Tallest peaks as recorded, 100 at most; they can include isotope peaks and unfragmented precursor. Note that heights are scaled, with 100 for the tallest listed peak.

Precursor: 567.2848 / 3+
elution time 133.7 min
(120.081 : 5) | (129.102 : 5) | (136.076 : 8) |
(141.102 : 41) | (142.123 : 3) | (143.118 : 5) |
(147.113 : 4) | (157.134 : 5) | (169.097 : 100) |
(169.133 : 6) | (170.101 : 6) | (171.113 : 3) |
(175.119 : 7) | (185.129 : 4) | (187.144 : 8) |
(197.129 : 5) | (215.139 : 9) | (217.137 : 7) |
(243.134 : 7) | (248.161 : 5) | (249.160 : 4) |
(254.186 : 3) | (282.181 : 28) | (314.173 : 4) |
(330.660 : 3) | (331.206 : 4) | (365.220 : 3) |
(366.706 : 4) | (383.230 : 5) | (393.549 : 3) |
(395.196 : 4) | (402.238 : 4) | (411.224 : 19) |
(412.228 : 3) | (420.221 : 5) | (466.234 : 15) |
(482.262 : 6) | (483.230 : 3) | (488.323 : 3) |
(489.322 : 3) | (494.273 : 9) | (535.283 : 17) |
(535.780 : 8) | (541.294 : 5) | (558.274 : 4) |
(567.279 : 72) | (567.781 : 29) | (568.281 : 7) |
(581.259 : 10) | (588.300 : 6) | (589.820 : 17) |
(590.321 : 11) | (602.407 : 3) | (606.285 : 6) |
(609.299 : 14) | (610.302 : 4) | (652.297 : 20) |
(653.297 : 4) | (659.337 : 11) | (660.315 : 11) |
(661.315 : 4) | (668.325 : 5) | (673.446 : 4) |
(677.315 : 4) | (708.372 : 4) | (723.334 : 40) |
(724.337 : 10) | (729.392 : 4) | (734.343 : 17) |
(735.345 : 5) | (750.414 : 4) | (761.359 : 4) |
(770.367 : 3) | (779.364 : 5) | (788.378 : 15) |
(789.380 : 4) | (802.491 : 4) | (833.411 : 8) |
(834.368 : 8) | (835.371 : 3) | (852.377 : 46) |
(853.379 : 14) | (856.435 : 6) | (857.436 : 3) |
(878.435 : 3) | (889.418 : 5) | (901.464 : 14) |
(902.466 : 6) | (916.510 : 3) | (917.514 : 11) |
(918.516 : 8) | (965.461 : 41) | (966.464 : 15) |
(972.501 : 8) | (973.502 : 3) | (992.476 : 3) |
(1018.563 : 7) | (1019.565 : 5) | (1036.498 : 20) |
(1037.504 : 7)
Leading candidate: ENAHVLDVNVDYVGR
Confidence: strong
Runners-up: none close
Precursor error: +0.0 ppm
Intensity explained: 9%
Backbone bonds with an ion: 8 of 14
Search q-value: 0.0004
Peak labels: {"136.08": "Imm-Y", "175.12": "y1", "331.21": "y3", "494.27": "y4", "609.30": "y5", "610.30": "y5 13C", "708.37": "y6", "761.36": "b7-H2O", "779.36": "b7", "878.44": "b8", "992.48": "b9", "1036.50": "y9", "1037.50": "y9 13C"}

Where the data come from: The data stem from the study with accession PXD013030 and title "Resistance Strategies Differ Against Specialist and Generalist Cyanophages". Conditions of this sample: organism: Synechococcus; treatment: cyanophage infection. Digestion protease: trypsin. Peptides were fragmented with HCD and the spectra were recorded on Q Exactive.